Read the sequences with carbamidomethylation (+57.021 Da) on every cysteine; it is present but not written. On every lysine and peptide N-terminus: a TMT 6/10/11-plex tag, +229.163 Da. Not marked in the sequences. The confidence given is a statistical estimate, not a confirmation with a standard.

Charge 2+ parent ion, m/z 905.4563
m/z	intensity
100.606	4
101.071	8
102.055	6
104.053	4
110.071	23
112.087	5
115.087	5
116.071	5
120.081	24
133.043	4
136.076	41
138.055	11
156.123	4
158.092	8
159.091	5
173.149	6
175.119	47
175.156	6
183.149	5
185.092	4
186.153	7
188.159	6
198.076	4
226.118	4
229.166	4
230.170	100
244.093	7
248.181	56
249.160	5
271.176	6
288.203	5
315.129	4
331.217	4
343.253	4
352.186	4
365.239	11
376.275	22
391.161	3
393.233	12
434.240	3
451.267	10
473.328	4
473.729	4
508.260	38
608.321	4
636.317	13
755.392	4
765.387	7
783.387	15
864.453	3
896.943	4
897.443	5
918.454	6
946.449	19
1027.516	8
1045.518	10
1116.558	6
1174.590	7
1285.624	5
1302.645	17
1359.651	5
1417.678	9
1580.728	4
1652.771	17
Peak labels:
y1 175.119
y2 288.203
y3 451.267
y6 765.387
y7 864.453
y8 1027.516
y9 1174.590
y10 1302.645
y11 1417.678
b1 393.233
b2 508.260
b3 636.317
b4 783.387
b5 946.449
b6 1045.518
b7 1116.558
b9 1359.651
y1-NH3 158.092
y2-NH3 271.176
y3-NH3 434.240
y10-NH3 1285.624
a1 365.239
a3 608.321
a4 755.392
a5 918.454
prec-NH3++ 896.943
DQ internal 244.093
ANE internal 315.129
DQF internal 391.161
immonium Q 101.071
immonium E 102.055
immonium R-NH3 112.087
immonium F 120.081
immonium Y 136.076
tag ion 230.170
prec-NH3++ isotope 897.443
Candidates, best first:
  YDQFYVANEYLR, confident
PTMs: only the fixed ones
Formula: C82[13C]4H121N18[15N]O24
Monoisotopic mass: 1808.8936 Da
Error: +2.4 ppm
Bond coverage: 10 of 11
From protein: Fibrinogen-like 2a (FGL2, A0A669D9X0)
Residues: 328-339
Organism: Oreochromis niloticus

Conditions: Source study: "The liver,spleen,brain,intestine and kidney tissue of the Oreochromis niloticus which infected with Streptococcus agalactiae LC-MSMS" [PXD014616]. Taxon: Oreochromis niloticus niloticus. Sample details: fraction: 10. Protein digestion was performed with trypsin. MS2 spectra: HCD, acquired on Q Exactive.